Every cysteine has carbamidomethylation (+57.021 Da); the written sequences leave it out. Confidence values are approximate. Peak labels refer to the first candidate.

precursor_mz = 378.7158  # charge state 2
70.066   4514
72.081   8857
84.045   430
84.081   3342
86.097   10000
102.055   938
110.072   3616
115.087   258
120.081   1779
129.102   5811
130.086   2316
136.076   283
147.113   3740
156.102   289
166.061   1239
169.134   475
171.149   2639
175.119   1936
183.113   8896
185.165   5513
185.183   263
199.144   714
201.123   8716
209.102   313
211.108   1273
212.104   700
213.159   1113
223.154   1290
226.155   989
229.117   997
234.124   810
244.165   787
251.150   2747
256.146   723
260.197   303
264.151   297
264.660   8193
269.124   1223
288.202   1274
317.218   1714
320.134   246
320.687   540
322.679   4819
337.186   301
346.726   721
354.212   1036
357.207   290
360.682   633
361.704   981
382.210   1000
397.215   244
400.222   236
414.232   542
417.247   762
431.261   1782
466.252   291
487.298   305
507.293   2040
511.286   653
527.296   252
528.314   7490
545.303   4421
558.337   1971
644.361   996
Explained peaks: 147.113 [y1] | 260.197 [y2] | 317.218 [y3] | 431.261 [y4] | 528.314 [y5] | 264.660 [y5^2+] | 229.117 [b2] | 129.102 [y1-H2O] | 130.086 [y1-NH3] | 414.232 [y4-NH3] | 511.286 [y5-NH3] | 256.146 [y5-NH3^2+] | 211.108 [b2-H2O] | 102.055 [a1] | 201.123 [a2] | 212.104 [int(PN)] | 269.124 [int(PNG)] | 382.210 [int(PNGL)] | 70.066 [imm. P] | 72.081 [imm. V] | 84.045 [imm. E-H2O] | 84.081 [imm. K-NH3] | 86.097 [imm. L/I]
Candidate sequences:
1) EVPNGLK, firm, 99%
Modifications: none; Calculated mass: 755.4178 Da; Error: -0.9 ppm; Share of listed intensity explained: 56%; Cleavages seen: 5 of 6; Neutral mass: 755.417 Da; Order not fixed by the main ion series: E1-V2

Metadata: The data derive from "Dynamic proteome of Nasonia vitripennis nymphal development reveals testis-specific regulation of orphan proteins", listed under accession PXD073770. Origin (species): Nasonia vitripennis. Proteomic profiling of heads, legs and testes of Nasonia vitripennis males across four successive pupal stages (white, red-eyed white, bicolor, black nymph), with a focus on testis differentiation. Each tissue and stage was sampled as three independent pools of 64 wasps. Digestion protease: trypsin. The instrument used was Q Exactive HF.